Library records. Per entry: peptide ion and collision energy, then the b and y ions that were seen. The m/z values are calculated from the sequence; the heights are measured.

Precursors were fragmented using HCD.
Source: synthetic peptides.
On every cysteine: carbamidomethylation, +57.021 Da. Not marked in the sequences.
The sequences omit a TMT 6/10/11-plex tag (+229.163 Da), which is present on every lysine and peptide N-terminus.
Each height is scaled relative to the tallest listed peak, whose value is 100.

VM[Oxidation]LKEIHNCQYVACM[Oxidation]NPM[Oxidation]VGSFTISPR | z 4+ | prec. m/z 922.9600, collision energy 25
272.172 13 [y2]; 359.204 33 [y3]; 573.336 13 [y5]; 604.311 100 [y11++]; 631.004 13 [b11+++]; 661.332 7 [y12++]; 664.027 20 [b12+++]; 687.706 13 [b13+++]
720.404 13 [y6]; 741.049 13 [b14+++]; 790.061 13 [b15+++]; 807.436 20 [y7]; 828.075 53 [b16+++]; 860.426 7 [b17+++]; 864.457 80 [y8]; 909.438 27 [b18+++]
942.461 20 [b19+++]; 946.002 13 [b11++]; 963.526 33 [y9]; 995.536 33 [b12++]; 1031.055 27 [b13++]; 1110.561 7 [y10]; 1111.070 7 [b14++]; 1184.588 13 [b15++]
1207.614 40 [y11]; 1241.609 73 [b16++]; 1321.657 7 [y12]

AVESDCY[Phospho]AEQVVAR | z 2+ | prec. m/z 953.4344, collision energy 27
175.119 69 [y1]; 246.156 44 [y2]; 301.207 73 [b1]; 345.224 41 [y3]; 400.276 90 [b2]; 444.293 20 [y4]; 529.318 100 [b3]; 572.352 45 [y5]
616.350 25 [b4]; 731.377 92 [b5]; 772.431 12 [y7]; 1134.438 19 [b7]; 1175.491 68 [y9]; 1290.518 12 [y10]; 1334.517 36 [b9]; 1377.550 50 [y11]
1462.576 22 [b10]; 1506.593 36 [y12]; 1561.644 14 [b11]; 1605.661 20 [y13]; 1660.713 15 [b12]; 1731.750 17 [b13]

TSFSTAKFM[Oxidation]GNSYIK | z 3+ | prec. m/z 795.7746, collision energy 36
331.218 30 [b1]; 376.276 100 [y1]; 418.250 21 [b2]; 489.360 33 [y2]; 565.318 20 [b3]; 591.350 58 [b7++]; 652.423 29 [y3]; 664.884 36 [b8++]
738.402 8 [b9++]; 739.455 26 [y4]; 753.398 21 [b5]; 766.913 3 [b10++]; 781.444 9 [y9++]; 823.934 3 [b11++]; 824.435 24 [b6]; 853.498 12 [y5]
867.450 11 [b12++]; 910.520 36 [y6]; 911.003 5 [y12++]; 948.982 8 [b13++]; 984.537 6 [y13++]; 1005.524 12 [b14++]; 1028.053 3 [y14++]; 1057.555 6 [y7]
1181.693 5 [b7]; 1204.623 6 [y8]

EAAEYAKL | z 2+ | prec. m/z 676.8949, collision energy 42
359.213 74 [b1]; 430.250 21 [b2]; 462.274 5 [y6++]; 489.360 32 [y2]; 501.287 17 [b3]; 560.397 33 [y3]; 611.348 12 [b7++]; 630.330 100 [b4]
723.460 20 [y4]; 793.393 48 [b5]; 864.430 28 [b6]; 994.577 11 [y7]

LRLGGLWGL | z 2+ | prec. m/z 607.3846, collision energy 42
132.102 72 [y1]; 189.123 69 [y2]; 335.234 10 [b4++]; 343.254 31 [b1]; 363.745 85 [b5++]; 375.203 28 [y3]; 420.287 59 [b6++]; 513.327 56 [b7++]
541.837 46 [b8++]; 612.439 5 [b3]; 669.461 8 [b4]; 726.482 69 [b5]; 839.566 100 [b6]; 871.515 15 [y8]; 1025.646 8 [b7]; 1082.667 10 [b8]

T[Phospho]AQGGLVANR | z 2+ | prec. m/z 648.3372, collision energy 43
175.119 100 [y1]; 289.162 14 [y2]; 360.199 20 [y3]; 411.184 14 [b1]; 459.267 18 [y4]; 572.352 6 [y5]; 610.280 5 [b3]; 629.373 15 [y6]
686.394 48 [y7]; 724.323 18 [b5]; 814.453 28 [y8]; 837.407 13 [b6]; 885.490 46 [y9]; 1007.512 4 [b8]

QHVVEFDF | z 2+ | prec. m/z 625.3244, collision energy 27
166.086 8 [y1]; 281.113 20 [y2]; 347.216 24 [b4++]; 358.229 3 [b1]; 411.737 88 [b5++]; 428.182 10 [y3]; 485.271 22 [b6++]; 495.288 22 [b2]
542.785 100 [b7++]; 557.224 4 [y4]; 594.356 32 [b3]; 656.293 4 [y5]; 693.424 38 [b4]; 822.467 27 [b5]; 969.536 5 [b6]; 1084.562 4 [b7]